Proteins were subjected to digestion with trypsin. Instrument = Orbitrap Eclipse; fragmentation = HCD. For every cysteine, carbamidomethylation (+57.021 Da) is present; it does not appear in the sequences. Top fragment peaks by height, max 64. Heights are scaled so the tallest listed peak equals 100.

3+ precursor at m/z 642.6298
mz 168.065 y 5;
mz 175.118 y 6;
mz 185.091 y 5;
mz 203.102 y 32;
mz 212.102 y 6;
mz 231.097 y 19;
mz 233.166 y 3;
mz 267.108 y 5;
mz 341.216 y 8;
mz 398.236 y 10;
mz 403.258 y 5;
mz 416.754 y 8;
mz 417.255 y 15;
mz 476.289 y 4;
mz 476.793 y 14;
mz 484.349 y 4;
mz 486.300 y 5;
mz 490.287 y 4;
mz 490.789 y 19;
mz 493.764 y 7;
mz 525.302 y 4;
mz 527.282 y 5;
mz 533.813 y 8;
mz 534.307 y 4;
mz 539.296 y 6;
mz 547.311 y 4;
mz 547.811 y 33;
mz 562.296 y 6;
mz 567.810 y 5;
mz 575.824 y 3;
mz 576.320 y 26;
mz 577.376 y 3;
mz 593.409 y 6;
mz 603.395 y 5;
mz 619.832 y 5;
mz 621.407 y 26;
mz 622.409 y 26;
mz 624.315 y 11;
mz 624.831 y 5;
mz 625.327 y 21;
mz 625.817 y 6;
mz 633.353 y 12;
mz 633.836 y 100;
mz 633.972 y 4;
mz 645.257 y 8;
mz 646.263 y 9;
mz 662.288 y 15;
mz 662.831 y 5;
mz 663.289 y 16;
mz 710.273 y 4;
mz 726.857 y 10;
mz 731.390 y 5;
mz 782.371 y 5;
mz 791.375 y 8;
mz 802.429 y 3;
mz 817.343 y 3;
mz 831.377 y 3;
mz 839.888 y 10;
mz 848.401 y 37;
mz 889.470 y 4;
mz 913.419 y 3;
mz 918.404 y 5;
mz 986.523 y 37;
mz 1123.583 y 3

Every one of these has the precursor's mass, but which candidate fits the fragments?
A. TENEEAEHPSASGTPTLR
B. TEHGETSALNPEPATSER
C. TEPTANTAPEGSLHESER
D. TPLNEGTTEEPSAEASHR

A, which is TENEEAEHPSASGTPTLR. A count of matched b and y ions gives 12 for A, 3 for B, 3 for C and 1 for D.

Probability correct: 99%
Ion assignments: 848.401 y16++; 986.523 y10; 203.102 a2; 231.097 b2; 726.857 y14++; 839.888 y16-NH3++; 791.375 y15++; 493.764 y10++; 562.296 y11++; 175.118 y1; 486.300 y4; 782.371 y15-H2O++; 889.470 y9; 1123.583 y11; 802.429 y8